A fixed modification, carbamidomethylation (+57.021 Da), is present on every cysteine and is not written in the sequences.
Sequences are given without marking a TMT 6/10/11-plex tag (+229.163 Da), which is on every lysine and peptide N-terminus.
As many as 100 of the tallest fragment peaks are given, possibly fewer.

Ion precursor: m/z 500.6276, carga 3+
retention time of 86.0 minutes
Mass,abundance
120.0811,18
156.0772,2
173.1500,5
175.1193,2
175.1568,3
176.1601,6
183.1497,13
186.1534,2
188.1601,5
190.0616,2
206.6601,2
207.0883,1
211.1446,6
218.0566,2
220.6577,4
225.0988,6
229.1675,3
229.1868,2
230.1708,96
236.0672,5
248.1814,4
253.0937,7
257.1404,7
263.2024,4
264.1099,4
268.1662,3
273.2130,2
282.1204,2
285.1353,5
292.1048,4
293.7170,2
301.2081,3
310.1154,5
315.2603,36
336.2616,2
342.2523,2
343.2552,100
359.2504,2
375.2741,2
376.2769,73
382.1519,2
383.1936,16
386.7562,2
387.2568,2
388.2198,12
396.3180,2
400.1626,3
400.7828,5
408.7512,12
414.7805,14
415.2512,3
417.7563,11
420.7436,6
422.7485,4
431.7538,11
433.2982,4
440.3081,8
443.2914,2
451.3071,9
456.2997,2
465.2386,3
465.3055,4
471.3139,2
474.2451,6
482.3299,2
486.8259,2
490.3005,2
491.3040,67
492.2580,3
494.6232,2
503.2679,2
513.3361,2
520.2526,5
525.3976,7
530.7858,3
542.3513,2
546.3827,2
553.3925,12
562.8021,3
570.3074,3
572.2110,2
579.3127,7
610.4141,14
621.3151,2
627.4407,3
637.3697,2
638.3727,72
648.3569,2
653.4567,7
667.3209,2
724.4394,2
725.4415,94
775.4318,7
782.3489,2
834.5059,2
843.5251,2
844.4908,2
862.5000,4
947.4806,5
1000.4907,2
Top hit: LPIGN[Deamidated]HFDK (prob. 99%)
Precursor mass error: +4.0 ppm; Intensity explained: 79%; Cleavages seen: 8 of 8; Protein match: NADH dehydrogenase [ubiquinone] 1 alpha subcomplex assembly factor 4 (Ndufaf4, Q9D1H6); Organism: Mus musculus
Fragment annotation:
imm F	120.0811
int. PI-CO	183.1497
int. PI	211.1446
int. N[Deamidated]H-CO	225.0988
tag ion	230.1708
int. N[Deamidated]H	253.0937
int. HF-CO	257.1404
int. PIG	268.1662
int. HF	285.1353
int. GN[Deamidated]H	310.1154
a(1)	315.2603
b(1)	343.2552
y(1)-NH3	359.2504
y(1)	376.2769
int. PIGN[Deamidated]	383.1936
y(4)^2	388.2198
int. N[Deamidated]HF	400.1626
b(6)-H2O^2	422.7485
b(6)^2	431.7538
b(2)	440.3081
y(6)-H2O^2	465.2386
y(6)^2	474.2451
y(2)	491.3040
precursor-H2O^3	494.6232
int. PIGN[Deamidated]H	520.2526
a(3)	525.3976
y(7)^2	530.7858
b(3)	553.3925
b(8)^2	562.8021
y(8)-H2O^2	570.3074
y(8)^2	579.3127
b(4)	610.4141
y(3)	638.3727
int. PIGN[Deamidated]HF	667.3209
b(5)	725.4415
y(4)	775.4318
a(6)	834.5059
b(6)-H2O	844.4908
b(6)	862.5000
y(6)	947.4806

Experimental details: Species: Mus musculus. Recorded for this sample: material: spinal cord, Triton X-100 insoluble fraction; extract: 0.5% Triton X-100 insoluble fraction. Proteins were proteolysed with trypsin. Note that the instrument was Orbitrap Fusion Lumos.